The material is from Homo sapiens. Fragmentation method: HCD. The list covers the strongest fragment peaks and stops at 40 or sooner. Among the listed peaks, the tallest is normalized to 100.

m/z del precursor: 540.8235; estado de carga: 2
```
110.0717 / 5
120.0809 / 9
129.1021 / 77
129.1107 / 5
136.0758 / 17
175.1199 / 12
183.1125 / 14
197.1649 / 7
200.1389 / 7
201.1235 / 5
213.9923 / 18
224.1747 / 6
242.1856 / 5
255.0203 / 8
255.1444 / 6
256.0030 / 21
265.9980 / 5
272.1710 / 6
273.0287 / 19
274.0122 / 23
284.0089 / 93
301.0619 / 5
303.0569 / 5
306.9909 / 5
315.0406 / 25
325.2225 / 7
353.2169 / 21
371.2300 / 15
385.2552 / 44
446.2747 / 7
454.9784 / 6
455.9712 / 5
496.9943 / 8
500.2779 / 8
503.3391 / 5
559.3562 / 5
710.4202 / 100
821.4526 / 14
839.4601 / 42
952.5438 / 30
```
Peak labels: y1 at 175.1199 | y2 at 272.1710 | y3 at 385.2552 | y4 at 500.2779 | y6 at 710.4202 | y7 at 839.4601 | y8 at 952.5438 | b2 at 242.1856 | b3 at 371.2300 | y2-NH3 at 255.1444 | y7-H2O at 821.4526 | b2-H2O at 224.1747 | b3-H2O at 353.2169
Match: KLEPIDLPR
Confidence: almost certain, 99%
Molecular formula: C49H85N13O14
Calculated monoisotopic mass: 1079.6339 Da
Precursor mass error: -1.3 ppm
Matched intensity: 43%
Backbone bonds with an ion: 7 of 8
Organism: Homo sapiens
Order not fixed by the main ion series: P4-I5